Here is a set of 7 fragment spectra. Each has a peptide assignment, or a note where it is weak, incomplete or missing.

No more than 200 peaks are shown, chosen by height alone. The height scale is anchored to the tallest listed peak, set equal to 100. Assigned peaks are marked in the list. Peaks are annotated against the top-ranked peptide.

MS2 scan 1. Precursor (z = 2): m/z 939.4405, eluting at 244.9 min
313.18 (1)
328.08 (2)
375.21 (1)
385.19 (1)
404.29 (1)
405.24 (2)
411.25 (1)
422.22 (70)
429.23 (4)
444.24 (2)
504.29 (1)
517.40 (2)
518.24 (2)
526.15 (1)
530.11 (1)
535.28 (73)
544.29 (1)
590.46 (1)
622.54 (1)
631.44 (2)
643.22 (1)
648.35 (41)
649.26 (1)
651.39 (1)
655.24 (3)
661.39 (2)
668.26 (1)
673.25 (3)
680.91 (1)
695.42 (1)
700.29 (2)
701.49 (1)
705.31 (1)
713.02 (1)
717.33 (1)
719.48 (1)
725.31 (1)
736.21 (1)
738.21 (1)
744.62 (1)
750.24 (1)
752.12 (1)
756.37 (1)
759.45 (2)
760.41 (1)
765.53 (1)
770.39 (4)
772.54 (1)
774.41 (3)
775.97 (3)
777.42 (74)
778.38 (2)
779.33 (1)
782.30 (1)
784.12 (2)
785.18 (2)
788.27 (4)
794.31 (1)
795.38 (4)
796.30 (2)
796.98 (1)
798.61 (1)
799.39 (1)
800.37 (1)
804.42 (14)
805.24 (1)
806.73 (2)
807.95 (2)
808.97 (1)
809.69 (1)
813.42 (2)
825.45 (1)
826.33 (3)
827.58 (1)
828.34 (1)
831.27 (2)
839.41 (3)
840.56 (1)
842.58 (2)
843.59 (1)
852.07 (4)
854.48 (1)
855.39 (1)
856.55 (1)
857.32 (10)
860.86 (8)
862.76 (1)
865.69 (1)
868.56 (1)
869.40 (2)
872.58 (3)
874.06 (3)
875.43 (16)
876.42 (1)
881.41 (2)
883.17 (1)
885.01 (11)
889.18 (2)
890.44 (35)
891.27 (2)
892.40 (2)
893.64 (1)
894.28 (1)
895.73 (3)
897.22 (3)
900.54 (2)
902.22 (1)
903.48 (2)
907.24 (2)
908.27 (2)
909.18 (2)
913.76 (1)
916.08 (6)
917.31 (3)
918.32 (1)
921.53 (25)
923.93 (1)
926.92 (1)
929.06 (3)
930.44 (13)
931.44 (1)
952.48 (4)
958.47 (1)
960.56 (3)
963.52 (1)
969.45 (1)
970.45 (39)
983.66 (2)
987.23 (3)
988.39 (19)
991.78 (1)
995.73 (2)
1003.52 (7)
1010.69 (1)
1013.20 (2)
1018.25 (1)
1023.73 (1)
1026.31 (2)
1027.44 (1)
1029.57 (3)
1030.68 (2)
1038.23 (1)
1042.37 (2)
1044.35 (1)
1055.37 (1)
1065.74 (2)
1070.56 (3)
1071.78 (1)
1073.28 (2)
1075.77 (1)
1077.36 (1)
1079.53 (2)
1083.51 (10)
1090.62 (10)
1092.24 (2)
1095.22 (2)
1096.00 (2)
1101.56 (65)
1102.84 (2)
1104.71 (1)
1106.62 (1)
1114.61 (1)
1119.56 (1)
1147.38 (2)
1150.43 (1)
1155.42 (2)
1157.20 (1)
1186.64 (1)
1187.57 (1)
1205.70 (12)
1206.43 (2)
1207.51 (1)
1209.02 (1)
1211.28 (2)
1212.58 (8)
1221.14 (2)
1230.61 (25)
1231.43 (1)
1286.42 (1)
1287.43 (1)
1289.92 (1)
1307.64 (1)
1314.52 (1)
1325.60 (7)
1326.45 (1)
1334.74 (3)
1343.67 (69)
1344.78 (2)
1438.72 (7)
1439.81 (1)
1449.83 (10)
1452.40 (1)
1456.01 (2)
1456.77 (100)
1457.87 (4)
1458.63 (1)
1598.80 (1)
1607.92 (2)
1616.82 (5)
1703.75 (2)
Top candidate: no confident match
Observed mass: 1876.866 Da

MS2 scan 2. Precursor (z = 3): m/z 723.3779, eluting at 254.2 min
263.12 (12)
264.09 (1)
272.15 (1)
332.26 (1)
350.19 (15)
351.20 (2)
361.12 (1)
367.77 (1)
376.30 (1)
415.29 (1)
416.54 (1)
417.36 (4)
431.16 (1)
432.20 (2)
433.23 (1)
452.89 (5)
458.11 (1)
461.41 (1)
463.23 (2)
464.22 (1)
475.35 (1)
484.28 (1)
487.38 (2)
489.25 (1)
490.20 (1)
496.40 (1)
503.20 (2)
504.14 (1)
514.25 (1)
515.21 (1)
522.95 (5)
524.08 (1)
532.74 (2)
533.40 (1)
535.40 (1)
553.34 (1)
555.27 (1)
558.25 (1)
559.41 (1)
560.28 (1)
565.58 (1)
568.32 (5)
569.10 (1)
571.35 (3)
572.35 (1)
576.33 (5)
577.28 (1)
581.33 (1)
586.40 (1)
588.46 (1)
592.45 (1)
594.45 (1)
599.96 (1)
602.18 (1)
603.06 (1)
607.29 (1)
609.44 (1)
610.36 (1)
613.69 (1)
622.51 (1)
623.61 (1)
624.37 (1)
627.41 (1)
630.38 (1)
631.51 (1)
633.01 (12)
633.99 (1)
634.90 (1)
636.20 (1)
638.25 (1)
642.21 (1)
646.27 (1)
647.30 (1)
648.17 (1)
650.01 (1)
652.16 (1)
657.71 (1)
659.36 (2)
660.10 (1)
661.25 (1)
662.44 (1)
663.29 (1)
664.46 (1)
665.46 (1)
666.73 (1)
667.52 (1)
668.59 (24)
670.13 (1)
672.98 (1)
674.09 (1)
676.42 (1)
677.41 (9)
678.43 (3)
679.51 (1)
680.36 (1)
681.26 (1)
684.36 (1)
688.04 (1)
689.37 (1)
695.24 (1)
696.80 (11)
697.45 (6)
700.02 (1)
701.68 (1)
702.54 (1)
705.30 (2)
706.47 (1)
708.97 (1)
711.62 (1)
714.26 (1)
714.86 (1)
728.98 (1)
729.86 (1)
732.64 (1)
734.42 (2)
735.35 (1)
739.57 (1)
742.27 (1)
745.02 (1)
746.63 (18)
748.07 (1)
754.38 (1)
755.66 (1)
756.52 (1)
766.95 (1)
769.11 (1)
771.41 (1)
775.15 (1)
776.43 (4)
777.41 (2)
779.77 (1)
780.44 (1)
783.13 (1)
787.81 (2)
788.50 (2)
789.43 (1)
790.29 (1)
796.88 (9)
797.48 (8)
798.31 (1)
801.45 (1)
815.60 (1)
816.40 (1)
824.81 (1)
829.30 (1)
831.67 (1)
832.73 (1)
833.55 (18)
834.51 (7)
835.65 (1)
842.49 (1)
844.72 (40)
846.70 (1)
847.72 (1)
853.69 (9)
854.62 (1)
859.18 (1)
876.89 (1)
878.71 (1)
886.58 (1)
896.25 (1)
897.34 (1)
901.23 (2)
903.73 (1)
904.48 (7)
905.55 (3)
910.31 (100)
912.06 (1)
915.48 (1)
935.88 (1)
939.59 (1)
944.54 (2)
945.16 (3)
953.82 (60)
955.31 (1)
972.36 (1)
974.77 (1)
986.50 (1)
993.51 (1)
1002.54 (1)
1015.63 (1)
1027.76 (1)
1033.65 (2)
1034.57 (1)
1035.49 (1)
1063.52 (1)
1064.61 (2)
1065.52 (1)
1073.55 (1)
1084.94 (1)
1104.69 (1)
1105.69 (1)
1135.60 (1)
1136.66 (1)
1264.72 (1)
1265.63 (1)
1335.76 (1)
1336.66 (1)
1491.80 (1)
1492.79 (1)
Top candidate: no reliable match
Observed mass: 2167.112 Da

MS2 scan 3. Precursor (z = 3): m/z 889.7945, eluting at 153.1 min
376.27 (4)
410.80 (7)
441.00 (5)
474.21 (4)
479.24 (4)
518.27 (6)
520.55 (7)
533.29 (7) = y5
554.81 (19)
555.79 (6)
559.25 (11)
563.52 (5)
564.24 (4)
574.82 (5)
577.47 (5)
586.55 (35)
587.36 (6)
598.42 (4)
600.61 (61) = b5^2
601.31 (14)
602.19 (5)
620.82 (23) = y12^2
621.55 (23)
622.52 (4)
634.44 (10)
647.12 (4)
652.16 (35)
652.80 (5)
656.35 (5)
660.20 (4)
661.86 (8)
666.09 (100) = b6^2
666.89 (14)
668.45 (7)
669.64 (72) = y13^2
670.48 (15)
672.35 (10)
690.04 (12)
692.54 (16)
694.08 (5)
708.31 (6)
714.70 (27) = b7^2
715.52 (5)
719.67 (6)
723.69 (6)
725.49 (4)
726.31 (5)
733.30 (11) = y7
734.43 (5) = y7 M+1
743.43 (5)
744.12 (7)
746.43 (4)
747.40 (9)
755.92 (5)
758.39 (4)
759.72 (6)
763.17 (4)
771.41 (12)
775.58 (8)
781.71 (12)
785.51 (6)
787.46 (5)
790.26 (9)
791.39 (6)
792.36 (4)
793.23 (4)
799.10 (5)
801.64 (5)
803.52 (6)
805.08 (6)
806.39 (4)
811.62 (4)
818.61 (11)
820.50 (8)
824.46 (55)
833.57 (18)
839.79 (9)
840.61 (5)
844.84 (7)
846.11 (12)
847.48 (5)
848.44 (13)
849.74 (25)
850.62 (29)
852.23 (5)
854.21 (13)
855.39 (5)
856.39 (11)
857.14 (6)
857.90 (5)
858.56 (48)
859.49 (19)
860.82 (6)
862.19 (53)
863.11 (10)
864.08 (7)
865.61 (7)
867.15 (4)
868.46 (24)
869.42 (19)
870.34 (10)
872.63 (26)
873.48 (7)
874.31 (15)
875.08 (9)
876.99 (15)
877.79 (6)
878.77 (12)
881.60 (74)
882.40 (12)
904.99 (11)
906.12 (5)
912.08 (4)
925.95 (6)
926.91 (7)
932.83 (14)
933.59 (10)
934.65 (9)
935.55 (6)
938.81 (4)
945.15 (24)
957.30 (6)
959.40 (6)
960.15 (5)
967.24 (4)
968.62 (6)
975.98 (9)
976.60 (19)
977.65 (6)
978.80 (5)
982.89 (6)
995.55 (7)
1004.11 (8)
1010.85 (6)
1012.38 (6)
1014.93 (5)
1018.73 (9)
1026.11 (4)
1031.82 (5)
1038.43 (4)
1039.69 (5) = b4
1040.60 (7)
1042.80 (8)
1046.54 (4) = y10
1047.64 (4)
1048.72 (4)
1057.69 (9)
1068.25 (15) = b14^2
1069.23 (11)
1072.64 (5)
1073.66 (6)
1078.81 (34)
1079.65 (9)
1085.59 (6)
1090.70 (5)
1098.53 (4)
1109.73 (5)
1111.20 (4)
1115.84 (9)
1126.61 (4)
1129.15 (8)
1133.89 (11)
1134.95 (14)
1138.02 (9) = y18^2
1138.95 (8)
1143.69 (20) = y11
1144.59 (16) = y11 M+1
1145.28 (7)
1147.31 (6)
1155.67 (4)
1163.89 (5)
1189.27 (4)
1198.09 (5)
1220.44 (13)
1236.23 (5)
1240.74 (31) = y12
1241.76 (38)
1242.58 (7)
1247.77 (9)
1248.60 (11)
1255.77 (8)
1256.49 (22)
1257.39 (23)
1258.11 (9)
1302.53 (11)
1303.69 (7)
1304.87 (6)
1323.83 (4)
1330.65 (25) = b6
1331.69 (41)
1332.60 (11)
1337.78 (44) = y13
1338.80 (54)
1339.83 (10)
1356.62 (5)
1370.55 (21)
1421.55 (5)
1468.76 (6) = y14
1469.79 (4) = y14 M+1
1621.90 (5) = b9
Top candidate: (tmt)-YK(tmt)EC(cam)C(cam)MPPPLSLAETSAVR [moderate]
Observed mass: 2666.362 Da

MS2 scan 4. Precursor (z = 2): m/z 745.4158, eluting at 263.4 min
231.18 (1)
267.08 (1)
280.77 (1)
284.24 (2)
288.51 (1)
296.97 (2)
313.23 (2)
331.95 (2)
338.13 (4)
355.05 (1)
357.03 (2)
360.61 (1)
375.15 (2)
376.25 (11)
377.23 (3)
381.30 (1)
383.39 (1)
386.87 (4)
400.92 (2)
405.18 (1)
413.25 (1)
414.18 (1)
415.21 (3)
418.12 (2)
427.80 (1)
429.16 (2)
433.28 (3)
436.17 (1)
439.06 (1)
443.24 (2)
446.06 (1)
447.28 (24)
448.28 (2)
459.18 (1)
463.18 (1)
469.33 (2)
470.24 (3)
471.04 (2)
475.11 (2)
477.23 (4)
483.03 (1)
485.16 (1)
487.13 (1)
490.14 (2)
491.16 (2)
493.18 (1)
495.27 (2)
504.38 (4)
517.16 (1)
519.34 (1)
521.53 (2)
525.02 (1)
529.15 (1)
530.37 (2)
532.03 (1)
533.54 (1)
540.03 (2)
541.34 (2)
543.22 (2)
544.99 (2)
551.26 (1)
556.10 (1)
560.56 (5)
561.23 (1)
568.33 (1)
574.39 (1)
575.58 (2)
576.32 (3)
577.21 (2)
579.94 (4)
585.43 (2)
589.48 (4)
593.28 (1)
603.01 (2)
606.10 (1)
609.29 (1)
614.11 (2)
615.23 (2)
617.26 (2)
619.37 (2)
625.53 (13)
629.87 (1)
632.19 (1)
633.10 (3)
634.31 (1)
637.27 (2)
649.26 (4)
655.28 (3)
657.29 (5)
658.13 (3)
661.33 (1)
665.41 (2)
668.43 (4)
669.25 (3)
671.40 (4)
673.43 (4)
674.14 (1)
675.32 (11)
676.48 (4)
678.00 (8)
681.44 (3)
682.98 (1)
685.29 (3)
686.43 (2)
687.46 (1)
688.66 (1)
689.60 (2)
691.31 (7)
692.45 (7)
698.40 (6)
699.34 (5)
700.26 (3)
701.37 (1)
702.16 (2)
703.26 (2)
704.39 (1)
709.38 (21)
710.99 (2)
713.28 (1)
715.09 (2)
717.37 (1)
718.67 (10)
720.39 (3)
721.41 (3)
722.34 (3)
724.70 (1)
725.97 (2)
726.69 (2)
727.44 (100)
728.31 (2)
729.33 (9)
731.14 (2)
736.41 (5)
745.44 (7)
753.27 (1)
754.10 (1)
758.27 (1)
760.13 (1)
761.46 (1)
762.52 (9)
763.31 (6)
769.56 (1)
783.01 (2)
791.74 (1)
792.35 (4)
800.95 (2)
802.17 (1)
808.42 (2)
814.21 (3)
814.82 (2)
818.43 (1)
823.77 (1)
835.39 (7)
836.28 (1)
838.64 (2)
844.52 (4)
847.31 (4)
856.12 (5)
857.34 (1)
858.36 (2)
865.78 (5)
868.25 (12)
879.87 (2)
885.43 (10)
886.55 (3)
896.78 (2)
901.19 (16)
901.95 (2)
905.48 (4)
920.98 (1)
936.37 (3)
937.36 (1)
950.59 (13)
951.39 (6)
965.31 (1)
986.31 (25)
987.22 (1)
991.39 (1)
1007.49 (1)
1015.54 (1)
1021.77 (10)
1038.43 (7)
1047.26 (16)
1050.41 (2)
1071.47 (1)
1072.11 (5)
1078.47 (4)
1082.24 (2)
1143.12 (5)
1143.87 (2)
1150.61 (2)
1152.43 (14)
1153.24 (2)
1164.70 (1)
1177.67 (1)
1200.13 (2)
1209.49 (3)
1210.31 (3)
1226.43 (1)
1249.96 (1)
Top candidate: unknown
Observed mass: 1488.817 Da

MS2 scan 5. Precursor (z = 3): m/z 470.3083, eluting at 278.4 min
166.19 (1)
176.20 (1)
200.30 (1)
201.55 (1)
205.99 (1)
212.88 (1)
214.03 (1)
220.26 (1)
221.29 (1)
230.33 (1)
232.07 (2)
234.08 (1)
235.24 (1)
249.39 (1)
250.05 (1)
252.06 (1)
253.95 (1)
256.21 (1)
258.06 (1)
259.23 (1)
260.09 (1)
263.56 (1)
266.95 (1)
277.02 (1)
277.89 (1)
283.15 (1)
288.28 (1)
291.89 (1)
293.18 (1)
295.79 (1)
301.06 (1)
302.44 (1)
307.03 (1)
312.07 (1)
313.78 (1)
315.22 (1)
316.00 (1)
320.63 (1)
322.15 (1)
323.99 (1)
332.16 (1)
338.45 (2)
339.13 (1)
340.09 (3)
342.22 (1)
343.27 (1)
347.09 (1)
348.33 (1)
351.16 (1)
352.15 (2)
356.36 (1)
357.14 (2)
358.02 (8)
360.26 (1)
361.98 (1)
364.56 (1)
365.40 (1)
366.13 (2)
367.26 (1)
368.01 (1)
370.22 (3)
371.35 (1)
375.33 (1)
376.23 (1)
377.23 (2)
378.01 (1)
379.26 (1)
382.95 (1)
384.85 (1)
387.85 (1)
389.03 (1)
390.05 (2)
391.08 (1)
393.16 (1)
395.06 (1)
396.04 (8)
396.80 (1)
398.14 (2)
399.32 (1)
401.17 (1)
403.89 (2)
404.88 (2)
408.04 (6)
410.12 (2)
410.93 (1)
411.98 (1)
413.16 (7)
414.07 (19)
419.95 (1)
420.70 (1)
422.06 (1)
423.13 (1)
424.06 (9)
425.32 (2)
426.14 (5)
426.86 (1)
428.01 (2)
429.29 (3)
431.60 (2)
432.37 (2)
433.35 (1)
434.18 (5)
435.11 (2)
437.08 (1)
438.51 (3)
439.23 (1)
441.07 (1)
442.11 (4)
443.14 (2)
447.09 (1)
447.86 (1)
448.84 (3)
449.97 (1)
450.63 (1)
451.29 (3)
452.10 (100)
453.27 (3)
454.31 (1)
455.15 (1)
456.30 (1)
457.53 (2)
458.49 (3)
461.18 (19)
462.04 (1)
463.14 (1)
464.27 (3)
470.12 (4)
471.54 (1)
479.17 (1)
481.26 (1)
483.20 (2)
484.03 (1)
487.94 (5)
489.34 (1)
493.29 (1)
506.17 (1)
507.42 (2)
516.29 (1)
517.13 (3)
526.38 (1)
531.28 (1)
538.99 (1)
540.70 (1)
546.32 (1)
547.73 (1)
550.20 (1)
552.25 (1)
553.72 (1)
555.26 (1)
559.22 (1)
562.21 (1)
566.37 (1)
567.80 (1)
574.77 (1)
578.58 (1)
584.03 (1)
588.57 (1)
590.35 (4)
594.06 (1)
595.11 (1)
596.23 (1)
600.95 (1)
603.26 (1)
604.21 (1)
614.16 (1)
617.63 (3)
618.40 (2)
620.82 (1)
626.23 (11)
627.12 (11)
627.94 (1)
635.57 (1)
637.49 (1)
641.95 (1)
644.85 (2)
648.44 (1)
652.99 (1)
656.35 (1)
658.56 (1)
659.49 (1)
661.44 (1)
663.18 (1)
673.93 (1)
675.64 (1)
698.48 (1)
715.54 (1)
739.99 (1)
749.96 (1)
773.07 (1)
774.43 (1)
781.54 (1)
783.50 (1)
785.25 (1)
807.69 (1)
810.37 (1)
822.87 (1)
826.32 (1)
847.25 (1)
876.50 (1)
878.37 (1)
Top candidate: unknown
Observed mass: 1407.903 Da

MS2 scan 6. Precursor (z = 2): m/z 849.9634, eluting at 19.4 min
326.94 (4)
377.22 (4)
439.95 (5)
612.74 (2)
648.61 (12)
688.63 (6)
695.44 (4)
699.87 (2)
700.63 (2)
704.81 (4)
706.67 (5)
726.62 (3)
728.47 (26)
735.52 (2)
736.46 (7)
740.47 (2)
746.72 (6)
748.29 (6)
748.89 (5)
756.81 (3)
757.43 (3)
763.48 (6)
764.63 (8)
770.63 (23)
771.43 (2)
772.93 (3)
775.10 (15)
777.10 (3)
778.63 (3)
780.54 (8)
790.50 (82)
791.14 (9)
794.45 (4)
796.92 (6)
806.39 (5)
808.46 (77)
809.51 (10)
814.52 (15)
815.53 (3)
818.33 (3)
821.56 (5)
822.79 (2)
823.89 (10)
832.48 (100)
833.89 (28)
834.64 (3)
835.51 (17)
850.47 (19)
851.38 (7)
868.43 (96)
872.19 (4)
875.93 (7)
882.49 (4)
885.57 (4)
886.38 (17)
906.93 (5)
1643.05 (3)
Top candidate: unidentified
Observed mass: 1697.912 Da

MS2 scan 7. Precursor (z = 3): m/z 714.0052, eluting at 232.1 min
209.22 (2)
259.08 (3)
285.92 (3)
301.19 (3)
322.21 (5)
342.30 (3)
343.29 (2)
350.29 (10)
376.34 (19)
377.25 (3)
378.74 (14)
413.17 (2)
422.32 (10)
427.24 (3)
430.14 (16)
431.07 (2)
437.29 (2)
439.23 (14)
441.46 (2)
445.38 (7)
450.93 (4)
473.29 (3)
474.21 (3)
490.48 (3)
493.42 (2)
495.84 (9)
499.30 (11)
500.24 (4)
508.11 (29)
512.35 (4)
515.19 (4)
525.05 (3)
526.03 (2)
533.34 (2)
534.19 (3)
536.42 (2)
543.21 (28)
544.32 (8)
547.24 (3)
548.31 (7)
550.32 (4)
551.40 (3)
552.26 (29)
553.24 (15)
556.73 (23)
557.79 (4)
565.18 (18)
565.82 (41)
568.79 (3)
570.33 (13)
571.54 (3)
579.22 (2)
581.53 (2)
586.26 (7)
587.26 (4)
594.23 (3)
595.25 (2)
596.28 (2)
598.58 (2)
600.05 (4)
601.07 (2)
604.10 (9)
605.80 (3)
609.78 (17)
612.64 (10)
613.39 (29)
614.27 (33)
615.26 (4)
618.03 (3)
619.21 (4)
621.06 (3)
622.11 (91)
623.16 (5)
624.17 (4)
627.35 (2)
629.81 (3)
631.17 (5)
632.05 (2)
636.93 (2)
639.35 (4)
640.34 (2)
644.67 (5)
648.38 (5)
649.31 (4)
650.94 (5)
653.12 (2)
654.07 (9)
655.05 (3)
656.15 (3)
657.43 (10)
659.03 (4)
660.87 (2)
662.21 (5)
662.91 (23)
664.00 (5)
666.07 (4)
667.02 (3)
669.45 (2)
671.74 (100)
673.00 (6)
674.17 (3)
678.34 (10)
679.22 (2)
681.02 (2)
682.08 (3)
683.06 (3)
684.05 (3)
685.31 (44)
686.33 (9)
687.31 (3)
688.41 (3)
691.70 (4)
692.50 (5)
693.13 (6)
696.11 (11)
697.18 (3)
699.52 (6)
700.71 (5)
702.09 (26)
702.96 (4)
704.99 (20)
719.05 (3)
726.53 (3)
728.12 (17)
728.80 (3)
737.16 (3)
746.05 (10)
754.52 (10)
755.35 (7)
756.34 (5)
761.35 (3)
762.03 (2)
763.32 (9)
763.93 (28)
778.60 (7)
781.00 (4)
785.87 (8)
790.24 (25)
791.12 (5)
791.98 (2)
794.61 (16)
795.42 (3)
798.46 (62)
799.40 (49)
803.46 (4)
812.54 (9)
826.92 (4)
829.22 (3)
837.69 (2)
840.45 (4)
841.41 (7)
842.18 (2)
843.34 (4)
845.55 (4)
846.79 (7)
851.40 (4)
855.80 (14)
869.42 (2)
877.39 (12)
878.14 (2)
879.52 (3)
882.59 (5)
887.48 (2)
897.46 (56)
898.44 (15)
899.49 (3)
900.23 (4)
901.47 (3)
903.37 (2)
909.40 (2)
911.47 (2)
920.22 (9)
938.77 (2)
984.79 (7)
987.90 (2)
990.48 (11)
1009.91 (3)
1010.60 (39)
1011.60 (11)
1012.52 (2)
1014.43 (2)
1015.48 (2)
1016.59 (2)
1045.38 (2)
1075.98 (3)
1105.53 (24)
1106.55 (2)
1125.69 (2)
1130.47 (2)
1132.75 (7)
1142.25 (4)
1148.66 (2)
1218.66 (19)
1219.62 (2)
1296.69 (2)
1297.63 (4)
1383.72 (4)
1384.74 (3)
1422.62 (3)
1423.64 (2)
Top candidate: unknown
Observed mass: 2138.994 Da

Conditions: The sample derives from Rattus norvegicus. Experimental condition: strain: Han Wistar (RjHan:WI); time: 12 weeks on diet; diet: CDAA and CSAA animals mixed in one TMT plex. Digestion of the proteins employed trypsin. These are CID spectra acquired on Orbitrap Fusion Lumos. Fragment tolerance: 0.5 m/z.